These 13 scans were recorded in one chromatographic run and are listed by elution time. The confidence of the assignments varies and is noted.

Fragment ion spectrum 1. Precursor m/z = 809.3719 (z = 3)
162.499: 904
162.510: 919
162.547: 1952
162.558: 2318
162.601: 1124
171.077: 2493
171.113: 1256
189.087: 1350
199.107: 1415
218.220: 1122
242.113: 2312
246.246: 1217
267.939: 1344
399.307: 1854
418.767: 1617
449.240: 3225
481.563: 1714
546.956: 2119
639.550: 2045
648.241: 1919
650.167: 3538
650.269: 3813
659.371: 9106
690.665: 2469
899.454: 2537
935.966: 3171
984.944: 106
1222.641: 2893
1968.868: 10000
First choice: no confident match

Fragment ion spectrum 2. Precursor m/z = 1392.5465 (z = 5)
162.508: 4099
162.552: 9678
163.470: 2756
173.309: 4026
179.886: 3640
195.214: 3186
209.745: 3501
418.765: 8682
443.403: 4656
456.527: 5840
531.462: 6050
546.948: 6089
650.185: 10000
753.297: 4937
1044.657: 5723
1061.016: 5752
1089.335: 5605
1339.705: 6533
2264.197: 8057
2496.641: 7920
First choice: no confident match

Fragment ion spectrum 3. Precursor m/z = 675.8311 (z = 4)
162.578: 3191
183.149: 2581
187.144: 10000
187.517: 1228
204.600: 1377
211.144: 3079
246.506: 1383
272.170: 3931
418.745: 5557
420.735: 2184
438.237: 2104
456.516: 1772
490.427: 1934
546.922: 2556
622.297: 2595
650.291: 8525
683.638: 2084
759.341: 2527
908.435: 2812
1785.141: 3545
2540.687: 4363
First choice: unknown

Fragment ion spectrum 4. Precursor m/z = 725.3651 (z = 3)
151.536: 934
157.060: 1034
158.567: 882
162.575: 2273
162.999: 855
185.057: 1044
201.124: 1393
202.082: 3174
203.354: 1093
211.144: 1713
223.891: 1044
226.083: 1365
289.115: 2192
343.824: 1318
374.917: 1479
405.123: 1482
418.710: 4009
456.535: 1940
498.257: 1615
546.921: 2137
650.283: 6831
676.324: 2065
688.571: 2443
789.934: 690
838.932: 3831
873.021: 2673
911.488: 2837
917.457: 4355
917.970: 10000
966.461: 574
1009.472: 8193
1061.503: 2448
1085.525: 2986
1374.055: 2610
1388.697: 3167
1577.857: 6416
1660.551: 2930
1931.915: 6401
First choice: no peptide assigned

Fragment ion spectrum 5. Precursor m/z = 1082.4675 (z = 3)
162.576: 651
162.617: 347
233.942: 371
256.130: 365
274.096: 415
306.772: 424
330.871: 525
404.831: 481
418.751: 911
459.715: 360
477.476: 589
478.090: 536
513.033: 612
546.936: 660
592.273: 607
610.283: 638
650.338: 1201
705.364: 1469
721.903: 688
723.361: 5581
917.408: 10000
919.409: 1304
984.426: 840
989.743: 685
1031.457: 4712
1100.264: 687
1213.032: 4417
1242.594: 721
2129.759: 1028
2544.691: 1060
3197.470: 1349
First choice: unassigned

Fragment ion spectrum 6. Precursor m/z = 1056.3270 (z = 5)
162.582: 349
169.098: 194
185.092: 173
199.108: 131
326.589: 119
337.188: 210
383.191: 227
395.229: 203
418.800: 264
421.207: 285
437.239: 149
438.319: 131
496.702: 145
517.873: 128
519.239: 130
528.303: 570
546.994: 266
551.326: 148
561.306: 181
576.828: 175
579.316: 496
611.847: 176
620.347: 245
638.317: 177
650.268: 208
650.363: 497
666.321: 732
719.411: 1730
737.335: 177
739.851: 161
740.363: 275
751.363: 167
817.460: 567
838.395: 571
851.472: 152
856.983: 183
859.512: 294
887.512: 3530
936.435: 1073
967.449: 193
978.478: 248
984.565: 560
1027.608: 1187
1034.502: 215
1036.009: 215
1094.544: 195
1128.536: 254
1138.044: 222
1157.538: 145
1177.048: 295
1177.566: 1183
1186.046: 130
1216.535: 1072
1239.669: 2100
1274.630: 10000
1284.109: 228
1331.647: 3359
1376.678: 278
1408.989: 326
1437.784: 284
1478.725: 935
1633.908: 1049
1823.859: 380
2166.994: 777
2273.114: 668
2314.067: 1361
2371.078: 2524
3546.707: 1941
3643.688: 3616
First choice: unknown

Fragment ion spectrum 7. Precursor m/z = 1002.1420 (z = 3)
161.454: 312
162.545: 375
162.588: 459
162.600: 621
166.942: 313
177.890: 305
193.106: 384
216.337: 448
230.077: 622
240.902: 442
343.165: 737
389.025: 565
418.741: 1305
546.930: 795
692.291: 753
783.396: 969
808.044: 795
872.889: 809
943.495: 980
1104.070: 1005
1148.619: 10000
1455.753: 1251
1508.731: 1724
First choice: S(ph)YPRQESQDIVLGGDMPFSSIQATVAK (very low); SYPRQES(ph)QDIVLGGDMPFSSIQATVAK (very low); SY(ph)PRQESQDIVLGGDMPFSSIQATVAK (very low)
Fragment ions for the first candidate: 230.077 -> internal GGD, 692.291 -> b11^2+, 1148.619 -> y11, 1508.731 -> y15

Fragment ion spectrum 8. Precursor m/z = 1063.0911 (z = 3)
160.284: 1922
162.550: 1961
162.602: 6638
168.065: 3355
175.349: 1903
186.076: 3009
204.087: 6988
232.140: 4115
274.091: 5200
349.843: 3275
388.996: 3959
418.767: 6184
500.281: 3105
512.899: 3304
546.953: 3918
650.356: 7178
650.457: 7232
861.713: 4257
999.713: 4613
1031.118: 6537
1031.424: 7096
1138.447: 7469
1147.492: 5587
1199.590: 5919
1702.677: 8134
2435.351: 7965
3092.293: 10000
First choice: not identified

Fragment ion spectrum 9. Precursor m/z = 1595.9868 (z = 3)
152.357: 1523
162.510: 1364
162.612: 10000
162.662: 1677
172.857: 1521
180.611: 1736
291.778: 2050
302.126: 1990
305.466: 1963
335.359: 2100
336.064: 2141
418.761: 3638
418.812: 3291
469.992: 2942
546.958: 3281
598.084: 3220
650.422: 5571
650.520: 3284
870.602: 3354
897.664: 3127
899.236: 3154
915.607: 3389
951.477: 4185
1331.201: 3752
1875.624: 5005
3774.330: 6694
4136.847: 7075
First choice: none found

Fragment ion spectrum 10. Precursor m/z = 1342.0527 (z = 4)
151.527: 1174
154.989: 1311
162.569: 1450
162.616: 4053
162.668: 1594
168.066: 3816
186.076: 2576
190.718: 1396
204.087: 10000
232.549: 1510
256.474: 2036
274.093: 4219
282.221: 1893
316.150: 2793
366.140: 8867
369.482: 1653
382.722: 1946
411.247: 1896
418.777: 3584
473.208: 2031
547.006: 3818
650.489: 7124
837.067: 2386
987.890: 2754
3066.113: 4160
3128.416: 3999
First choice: not identified

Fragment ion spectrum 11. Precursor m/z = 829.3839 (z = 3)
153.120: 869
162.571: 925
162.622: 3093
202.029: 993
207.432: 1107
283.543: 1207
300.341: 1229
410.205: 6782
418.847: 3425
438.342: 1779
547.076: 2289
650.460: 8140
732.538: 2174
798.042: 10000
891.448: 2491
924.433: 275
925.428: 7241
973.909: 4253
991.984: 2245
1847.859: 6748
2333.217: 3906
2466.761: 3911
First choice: unknown

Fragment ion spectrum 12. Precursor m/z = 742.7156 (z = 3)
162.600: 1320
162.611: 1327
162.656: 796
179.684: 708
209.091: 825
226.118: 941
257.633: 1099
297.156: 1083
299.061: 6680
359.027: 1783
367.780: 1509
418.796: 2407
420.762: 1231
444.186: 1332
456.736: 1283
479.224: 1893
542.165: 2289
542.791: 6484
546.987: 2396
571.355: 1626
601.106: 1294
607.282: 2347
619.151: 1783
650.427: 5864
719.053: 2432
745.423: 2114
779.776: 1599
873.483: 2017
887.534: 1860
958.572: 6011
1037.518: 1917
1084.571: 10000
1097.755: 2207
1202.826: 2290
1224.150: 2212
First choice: QAS(ph)PNQPIILPNQSSPVLSR (low)
Fragment ions: 542.791 -> y10^2+, 571.355 -> y5, 745.423 -> y7, 873.483 -> y8, 1084.571 -> y10

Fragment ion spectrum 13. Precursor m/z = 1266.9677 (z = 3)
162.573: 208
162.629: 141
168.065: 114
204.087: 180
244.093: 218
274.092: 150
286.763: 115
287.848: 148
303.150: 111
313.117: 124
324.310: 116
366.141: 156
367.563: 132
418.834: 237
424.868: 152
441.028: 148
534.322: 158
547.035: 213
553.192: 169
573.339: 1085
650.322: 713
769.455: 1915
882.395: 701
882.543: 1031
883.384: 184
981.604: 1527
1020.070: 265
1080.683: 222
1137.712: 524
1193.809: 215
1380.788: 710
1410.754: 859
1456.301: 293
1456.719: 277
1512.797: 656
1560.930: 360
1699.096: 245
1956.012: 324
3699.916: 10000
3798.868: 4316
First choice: no reliable match

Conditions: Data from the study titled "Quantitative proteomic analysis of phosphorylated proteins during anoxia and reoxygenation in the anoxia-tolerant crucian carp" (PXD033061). The biological source of the sample is Carassius carassius. The study asks how protein phosphorylation in the brain and liver of the anoxia-tolerant crucian carp changes during anoxia and reoxygenation. Fish were kept 5 days in normoxia, 5 days in anoxia, or 5 days in anoxia followed by 1 day of reoxygenation, and phosphopeptides were quantified label-free. This deposit holds only brain runs. Experimental condition: material: brain; extract: phosphopeptides (TiO2 enrichment). Proteins were subjected to digestion with trypsin. MS instrument: Q Exactive.